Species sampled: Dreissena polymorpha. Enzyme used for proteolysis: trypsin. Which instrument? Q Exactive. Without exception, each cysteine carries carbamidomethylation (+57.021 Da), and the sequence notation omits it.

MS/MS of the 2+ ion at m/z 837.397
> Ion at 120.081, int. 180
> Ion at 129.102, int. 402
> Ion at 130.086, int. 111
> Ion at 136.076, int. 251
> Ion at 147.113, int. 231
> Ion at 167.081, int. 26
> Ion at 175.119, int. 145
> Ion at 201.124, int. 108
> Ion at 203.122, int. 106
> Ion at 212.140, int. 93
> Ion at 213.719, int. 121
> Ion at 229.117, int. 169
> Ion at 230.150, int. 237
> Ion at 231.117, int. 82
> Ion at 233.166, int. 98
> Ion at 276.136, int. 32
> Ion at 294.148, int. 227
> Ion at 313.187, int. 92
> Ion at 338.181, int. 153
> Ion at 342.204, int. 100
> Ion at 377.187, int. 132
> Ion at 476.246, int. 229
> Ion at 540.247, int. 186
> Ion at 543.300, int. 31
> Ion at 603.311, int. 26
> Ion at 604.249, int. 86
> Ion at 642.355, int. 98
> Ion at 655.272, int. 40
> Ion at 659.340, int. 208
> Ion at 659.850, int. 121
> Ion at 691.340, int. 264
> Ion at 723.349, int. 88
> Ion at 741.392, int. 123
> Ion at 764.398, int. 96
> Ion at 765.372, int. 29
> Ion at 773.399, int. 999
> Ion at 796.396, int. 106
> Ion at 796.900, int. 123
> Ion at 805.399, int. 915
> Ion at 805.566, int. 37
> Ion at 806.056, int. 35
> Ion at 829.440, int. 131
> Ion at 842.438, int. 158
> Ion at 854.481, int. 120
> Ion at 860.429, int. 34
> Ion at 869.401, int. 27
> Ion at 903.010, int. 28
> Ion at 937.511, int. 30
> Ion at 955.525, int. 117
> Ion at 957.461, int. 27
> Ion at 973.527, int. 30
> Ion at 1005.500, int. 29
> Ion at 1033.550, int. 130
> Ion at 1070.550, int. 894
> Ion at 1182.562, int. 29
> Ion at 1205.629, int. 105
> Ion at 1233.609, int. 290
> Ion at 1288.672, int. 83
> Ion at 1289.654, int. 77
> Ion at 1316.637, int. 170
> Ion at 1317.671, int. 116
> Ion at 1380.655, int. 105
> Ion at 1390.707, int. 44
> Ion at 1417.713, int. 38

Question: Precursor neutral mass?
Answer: Take the m/z, subtract 1.00728, multiply what remains by 2, and you get 1672.779 Da.

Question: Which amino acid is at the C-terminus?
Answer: It is lysine (K).

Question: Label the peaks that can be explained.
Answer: 129.102: y1-H2O; 130.086: y1-NH3; 136.076: imm Y; 147.113: y1; 201.124: a2; 229.117: b2; 230.150: y2-CH4SO; 294.148: y2; 342.204: b3; 377.187: y3-CH4SO; 540.247: y4-CH4SO; 604.249: y4; 723.349: y12²⁺; 741.392: b7; 805.399: prec-CH4SO²⁺; 854.481: b8; 937.511: b9-H2O; 955.525: b9; 1070.550: b10; 1233.609: b11; 1380.655: b12

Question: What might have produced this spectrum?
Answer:
* LDLAGRDLTDYM(ox)M(ox)K | almost certain

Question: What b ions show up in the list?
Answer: b2, b3, b7, b8, b9, b10, b11 and b12.